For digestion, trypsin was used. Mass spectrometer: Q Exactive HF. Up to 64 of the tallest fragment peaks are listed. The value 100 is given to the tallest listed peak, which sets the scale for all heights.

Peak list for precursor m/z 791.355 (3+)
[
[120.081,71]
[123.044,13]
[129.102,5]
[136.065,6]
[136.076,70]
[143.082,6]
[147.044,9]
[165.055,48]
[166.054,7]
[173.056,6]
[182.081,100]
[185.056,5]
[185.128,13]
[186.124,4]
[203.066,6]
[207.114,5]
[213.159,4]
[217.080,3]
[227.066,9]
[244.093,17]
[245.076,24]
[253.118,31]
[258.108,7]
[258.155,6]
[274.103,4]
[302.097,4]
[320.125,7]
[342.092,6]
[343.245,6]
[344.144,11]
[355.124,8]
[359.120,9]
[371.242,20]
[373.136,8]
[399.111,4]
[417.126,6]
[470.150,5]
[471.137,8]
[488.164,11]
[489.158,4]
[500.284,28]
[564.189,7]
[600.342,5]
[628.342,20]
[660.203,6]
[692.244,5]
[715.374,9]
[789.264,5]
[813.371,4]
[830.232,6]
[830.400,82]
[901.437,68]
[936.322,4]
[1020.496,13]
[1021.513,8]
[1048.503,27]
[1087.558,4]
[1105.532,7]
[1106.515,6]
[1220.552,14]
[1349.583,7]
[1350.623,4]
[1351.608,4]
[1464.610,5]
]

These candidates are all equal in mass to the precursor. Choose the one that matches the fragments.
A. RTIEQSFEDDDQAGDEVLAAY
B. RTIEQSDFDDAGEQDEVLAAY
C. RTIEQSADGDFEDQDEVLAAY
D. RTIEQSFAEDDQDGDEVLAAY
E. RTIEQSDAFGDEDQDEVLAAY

E (RTIEQSDAFGDEDQDEVLAAY). Tally of matched b and y ions: 10 for A, 10 for B, 12 for C, 8 for D and 14 for E.

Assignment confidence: 0.99
Matched peaks:
120.081  Imm-F
136.076  Imm-Y
143.082  internal-AA
173.056  internal-GD
182.081  y1
185.056  internal-SD-18
185.128  internal-LA
186.124  b3^2+
203.066  internal-SD
213.159  internal-VL
217.080  internal-DE-28
227.066  internal-DE-18
244.093  internal-DQ
245.076  internal-DE
253.118  y2
258.108  internal-EQ
258.155  b2
274.103  internal-SDA
302.097  internal-GDE
320.125  internal-FGD
343.245  a3
344.144  internal-DEV
355.124  internal-EDQ-18
359.120  internal-DQD
371.242  b3
373.136  internal-EDQ
417.126  internal-GDED
488.164  internal-DEDQ
500.284  b4
600.342  a5
628.342  b5
715.374  b6
813.371  b7-17
830.400  b7
901.437  b8
1048.503  b9
1105.532  b10
1220.552  b11
1464.610  b13